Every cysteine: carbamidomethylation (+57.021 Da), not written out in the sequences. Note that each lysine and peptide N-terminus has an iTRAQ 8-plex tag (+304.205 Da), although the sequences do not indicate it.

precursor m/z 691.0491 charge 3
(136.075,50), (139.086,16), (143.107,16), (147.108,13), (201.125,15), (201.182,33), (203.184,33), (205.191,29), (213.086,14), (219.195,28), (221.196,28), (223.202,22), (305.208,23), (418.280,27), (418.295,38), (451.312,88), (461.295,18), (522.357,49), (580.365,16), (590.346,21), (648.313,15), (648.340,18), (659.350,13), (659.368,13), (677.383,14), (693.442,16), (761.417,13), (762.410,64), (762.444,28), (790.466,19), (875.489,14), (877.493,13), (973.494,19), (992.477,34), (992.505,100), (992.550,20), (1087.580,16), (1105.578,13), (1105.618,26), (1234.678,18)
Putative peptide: GVESLSDIEMALAK (99%)
Modified residues: only the fixed ones | Calculated monoisotopic mass: 2070.1492 Da | Intensity explained: 35% | Bonds covered: 9 of 13 | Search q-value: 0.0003 | From protein: Microtubule-associated protein (MAP4, A0ABI8AQJ9) | Residues: 386-399 | Order taken from the database: G1-V2, E9-L12
Ions assigned: {"451.312": "y1", "461.295": "b2", "522.357": "y2", "590.346": "b3", "659.368": "b4-H2O", "677.383": "b4", "790.466": "b5", "877.493": "b6", "992.505": "b7", "1087.580": "b8-H2O", "1105.618": "b8"}

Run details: The sample was obtained from Felis catus. Proteins were digested with trypsin. Run on TripleTOF 5600.